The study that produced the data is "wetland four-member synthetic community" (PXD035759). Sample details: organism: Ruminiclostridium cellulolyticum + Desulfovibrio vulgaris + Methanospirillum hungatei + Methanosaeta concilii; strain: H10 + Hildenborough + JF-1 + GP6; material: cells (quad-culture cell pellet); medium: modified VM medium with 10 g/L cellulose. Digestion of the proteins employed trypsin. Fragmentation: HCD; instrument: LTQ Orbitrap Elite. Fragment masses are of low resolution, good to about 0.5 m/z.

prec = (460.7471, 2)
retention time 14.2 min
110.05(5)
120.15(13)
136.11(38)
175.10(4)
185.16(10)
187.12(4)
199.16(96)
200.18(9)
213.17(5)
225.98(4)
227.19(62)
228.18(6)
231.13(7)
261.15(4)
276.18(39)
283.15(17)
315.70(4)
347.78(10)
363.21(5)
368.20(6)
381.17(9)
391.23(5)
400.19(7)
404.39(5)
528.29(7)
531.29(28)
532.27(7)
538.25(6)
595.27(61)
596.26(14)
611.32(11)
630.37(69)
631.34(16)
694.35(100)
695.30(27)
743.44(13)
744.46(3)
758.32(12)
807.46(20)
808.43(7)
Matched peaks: {"175.10": "y(1)", "276.18": "y(2)", "391.23": "y(3)", "538.25": "y(4)", "595.27": "y(5)", "694.35": "y(6)", "347.78": "y(6) 2+", "807.46": "y(7)", "404.39": "y(7) 2+", "227.19": "b(2)", "199.16": "a(2)", "596.26": "y(5) 13C", "695.30": "y(6) 13C", "808.43": "y(7) 13C"}
Plausible peptides:
#1 ILVGM[+15.9949]DTR	very strong, 99%
Modifications: oxidation on M5; Protein: Phosphoglucosamine mutase (glmM, B8I0I6); Protein's organism: Ruminiclostridium cellulolyticum